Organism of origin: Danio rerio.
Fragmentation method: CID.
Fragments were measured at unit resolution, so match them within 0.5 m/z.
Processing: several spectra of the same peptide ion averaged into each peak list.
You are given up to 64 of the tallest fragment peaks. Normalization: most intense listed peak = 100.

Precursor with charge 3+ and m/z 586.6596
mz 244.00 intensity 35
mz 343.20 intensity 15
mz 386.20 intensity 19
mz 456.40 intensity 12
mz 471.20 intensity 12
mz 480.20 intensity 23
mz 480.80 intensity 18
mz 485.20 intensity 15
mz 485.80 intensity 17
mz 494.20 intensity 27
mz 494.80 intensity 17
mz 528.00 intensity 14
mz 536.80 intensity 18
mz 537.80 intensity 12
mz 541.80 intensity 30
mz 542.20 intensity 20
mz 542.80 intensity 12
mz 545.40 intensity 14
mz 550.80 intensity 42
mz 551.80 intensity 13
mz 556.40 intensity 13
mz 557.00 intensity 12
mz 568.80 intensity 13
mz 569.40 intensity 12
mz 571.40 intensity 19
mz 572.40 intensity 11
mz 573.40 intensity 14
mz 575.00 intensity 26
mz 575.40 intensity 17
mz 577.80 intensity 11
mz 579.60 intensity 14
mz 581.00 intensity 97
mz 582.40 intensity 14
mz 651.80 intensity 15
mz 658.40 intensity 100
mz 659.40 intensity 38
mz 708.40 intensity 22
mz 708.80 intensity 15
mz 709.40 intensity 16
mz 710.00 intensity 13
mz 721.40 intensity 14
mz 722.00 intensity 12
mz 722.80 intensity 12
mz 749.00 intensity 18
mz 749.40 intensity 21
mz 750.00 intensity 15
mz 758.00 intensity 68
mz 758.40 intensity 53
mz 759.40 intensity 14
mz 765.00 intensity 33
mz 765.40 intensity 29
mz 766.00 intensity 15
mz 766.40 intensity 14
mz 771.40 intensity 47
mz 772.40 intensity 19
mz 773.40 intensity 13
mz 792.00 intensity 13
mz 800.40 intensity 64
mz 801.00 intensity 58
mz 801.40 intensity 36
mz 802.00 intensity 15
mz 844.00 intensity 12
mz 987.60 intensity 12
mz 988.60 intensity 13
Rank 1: ASASTNLKDVLSDLVPK [firm, 99%]
Mods: none
Protein: Citrate synthase, mitochondrial (cs, Q7ZVY5)
Location: 29-45
Protein's organism: Danio rerio
Residues the ladder does not order: T5-V10, P16-K17
Explained peaks: 244.00 [y2]; 343.20 [y3]; 456.40 [y4]; 571.40 [y5]; 658.40 [y6]; 771.40 [y7]; 721.40 [y13++]; 765.00 [y14++]; 800.40 [y15++]; 844.00 [y16++]; 987.60 [b10]; 494.20 [b10++]; 550.80 [b11++]; 651.80 [b13++]; 708.40 [b14++]; 758.00 [b15++]; 581.00 [p-H2O+++]; 659.40 [y6 13C]; 772.40 [y7 13C]